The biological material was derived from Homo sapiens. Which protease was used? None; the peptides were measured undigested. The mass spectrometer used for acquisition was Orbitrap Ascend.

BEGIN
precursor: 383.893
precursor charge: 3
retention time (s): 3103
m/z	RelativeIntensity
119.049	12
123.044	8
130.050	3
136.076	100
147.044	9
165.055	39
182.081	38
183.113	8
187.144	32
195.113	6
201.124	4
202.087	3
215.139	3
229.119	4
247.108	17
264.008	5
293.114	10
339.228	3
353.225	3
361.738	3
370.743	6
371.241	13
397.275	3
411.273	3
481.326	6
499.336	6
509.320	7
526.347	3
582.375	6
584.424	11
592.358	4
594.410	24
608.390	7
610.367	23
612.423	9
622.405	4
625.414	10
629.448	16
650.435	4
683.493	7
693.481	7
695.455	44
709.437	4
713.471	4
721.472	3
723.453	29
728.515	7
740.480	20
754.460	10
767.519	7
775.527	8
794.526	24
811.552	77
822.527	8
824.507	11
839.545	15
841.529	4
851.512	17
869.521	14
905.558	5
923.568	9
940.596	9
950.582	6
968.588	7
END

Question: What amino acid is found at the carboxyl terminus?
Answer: Tyrosine, symbol Y.

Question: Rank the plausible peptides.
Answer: TLRKIQVEY
Reliability: 99%
Lower-ranked matches: -

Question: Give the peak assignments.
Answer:
imm(Y) 136.076
a7 811.552
y1 182.081
a2 187.144
b6-NH3 723.453
b5-H2O 594.410
b6 740.480
b7 839.545
b3 371.241
a5 584.424
y2-H2O 293.114
a8 940.596
b5 612.423
b7-NH3 822.527
b8 968.588
b4-H2O 481.326
b4 499.336
b8-H2O 950.582
b6++ 370.743
internal VE 229.119
internal VE-CO 201.124
internal RKIQ 526.347
b7-H2O++ 411.273
b2 215.139
b6-H2O++ 361.738

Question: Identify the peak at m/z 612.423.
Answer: The peak at m/z 612.423 is the ion b5, which here means the first 5 residues (TLRKI), charge 1+.